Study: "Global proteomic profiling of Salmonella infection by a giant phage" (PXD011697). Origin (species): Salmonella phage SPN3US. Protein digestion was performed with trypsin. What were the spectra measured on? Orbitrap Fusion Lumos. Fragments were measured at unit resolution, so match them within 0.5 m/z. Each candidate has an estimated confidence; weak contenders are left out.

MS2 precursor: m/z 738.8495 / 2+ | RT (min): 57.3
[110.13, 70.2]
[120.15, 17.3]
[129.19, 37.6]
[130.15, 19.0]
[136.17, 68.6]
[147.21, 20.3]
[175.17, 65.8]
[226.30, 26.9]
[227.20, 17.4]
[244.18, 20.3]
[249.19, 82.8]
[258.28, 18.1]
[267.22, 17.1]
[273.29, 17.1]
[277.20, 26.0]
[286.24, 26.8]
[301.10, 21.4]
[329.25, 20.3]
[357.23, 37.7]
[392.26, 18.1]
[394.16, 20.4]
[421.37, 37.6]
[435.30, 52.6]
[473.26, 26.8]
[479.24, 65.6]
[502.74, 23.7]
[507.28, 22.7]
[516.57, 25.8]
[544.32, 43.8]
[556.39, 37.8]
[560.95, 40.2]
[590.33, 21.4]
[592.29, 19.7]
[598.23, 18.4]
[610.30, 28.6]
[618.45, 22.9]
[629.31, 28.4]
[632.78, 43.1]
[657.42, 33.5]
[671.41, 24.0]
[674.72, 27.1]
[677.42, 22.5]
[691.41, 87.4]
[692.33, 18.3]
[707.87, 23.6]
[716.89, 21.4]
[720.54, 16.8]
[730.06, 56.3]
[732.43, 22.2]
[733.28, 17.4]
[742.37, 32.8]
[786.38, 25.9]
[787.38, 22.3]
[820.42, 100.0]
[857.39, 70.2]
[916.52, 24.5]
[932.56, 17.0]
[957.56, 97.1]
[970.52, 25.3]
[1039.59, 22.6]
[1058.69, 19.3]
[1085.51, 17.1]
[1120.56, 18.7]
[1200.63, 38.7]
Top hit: LYDDIDADGGIGPR
Conf.: confident
Mods: none | Elemental formula: C63H97N17O24 | Monoisotopic mass: 1475.6892 Da | Mass error: -3.2 ppm | Backbone bonds with an ion: 9 of 13 | Observed mass: 1475.684 Da
Marked peaks:
m/z 136.17: Y immonium
m/z 175.17: y(1)
m/z 249.19: a(2)
m/z 277.20: b(2)
m/z 329.25: y(3)
m/z 392.26: b(3)
m/z 479.24: a(4)
m/z 507.28: b(4)
m/z 556.39: y(6)
m/z 592.29: a(5)
m/z 671.41: y(7)
m/z 730.06: p-H2O 2+
m/z 742.37: y(8)
m/z 857.39: y(9)
m/z 970.52: y(10)
m/z 1085.51: y(11)
m/z 1120.56: a(11)
m/z 1200.63: y(12)